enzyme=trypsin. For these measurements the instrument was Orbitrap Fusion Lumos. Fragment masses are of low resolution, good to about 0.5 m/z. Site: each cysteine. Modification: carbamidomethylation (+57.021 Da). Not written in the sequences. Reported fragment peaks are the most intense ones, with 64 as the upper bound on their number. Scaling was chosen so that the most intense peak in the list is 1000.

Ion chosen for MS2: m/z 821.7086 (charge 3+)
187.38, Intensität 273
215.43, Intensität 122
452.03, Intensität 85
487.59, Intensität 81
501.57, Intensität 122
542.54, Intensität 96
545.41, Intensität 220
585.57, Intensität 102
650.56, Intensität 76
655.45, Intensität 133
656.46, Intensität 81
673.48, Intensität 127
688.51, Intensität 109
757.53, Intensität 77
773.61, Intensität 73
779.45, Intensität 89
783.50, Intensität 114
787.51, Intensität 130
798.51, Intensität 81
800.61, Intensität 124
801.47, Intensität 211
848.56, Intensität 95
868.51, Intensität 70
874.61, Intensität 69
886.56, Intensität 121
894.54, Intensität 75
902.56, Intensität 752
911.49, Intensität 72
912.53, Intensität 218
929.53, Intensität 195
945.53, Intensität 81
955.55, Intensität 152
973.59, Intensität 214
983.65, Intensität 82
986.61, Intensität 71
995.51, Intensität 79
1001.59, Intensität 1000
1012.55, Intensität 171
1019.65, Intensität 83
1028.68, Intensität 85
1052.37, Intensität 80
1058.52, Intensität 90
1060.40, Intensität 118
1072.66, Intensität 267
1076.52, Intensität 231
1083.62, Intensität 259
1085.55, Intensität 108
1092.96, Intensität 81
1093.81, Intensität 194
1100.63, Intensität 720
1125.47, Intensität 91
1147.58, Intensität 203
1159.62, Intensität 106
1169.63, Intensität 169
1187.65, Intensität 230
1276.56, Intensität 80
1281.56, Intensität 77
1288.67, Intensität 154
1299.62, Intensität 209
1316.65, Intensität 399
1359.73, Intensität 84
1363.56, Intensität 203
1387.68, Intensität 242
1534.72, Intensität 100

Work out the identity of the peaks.
545.41: y(4) | 801.47: y(6) +QQ | 929.53: y(7) +Q | 1076.52: y(8) +M[Oxidation] | 1147.58: y(9) +A | 1276.56: y(10) +E | 1363.56: y(11) +S | 874.61: y(15)++ | 1060.40: y(18)++ +TRD | 1125.47: y(19)++ +E | 773.61: b(7) | 902.56: b(8) +E | 452.03: b(8)++ | 1001.59: b(9) +V | 501.57: b(9)++ | 1100.63: b(10) +V | 1187.65: b(11) +S | 1316.65: b(12) +E | 1387.68: b(13) +A | 1534.72: b(14) +M[Oxidation] | 1028.68: b(18)++ | 1092.96: b(19)++ +E | 655.45: y(5)-H2O | 783.50: y(6)-H2O | 911.49: y(7)-H2O | 912.53: y(7)-NH3 | 1058.52: y(8)-H2O | 983.65: b(9)-H2O | 1083.62: b(10)-NH3 | 1169.63: b(11)-H2O | 585.57: b(11)-H2O++ | 1019.65: b(18)-H2O++ | 973.59: a(9) | 673.48: y(5) or y(11)-H2O++

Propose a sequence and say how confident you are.
TIETRDGEVVSEAM[Oxidation]QQQHEM[Oxidation]L
P(correct): 0.99

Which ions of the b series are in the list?
b7, b8, b9, b10, b11, b12, b13, b14, b18 and b19.